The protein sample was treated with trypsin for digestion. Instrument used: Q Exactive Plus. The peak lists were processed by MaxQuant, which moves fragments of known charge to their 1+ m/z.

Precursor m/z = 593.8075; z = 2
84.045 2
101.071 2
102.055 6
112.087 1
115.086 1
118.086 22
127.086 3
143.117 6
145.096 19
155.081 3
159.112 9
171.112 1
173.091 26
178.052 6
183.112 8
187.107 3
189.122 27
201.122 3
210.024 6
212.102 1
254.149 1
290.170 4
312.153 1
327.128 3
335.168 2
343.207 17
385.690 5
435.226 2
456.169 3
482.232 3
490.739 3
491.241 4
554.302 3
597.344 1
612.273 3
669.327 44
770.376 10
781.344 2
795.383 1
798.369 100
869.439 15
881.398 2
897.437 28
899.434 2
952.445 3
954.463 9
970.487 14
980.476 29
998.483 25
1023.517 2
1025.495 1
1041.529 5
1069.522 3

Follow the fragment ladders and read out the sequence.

The precursor ion at m/z 593.8075 carries charge 2+, so its neutral mass is 1185.600 Da.

The y ions, taken from the C-terminus, build up from water plus a proton (19.018):
y1 118.086: +99.068 = V
y2 189.122: +71.036 = A
y3 290.170: +101.048 = T
Remaining mass between the last y ion and MH+: 896.44 = an unread stretch

b ions in order from the N-terminus, measured from a proton (1.007):
b2 187.107: +186.100 = possibly S + V (order not shown)
b3 343.207: +156.100 = R
b5 554.302: +211.095 = possibly N + P (order not shown)
b6 669.327: +115.025 = D
b7 798.369: +129.042 = E
b8 897.437: +99.068 = V
b9 998.483: +101.046 = T
b10 1069.522: +71.039 = A
Gap between the last b ion and the whole peptide (MH+, less water): 99.08 = V

Sequence with mass gaps: [186.100 Da]R[211.095 Da]DEVTAV.

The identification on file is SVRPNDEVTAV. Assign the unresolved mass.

186.100 Da is SV, whose residues add up to 186.100.
211.095 Da is PN, whose residues add up to 211.096.
The whole peptide comes to 1185.599 Da, against 1185.600 measured.

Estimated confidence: 0.99
Ions assigned:
- b7+, 798.369
- b6+, 669.327
- b9-H2O+, 980.476
- b8+, 897.437
- y2+, 189.122
- internal-TA, 173.091
- b9+, 998.483
- y1+, 118.086
- internal-TA-CO, 145.096
- b3+, 343.207
- a8+, 869.439
- a9+, 970.487
- a7+, 770.376
- a2+, 159.112
- internal-VT-H2O, 183.112
- immonium E, 102.055
- a10+, 1041.529
- y3+, 290.170
- internal-PNDE, 456.169
- b5+, 554.302
- b2+, 187.107
- b10+, 1069.522
- internal-VT, 201.122
- b9-H2O++, 490.739
- internal-TA-H2O, 155.081
- internal-PND, 327.128
- b7-NH3+, 781.344
- immonium E-H2O, 84.045
- b6++, 335.168
- immonium R-NH3, 112.087
- y2-H2O+, 171.112
- internal-PN, 212.102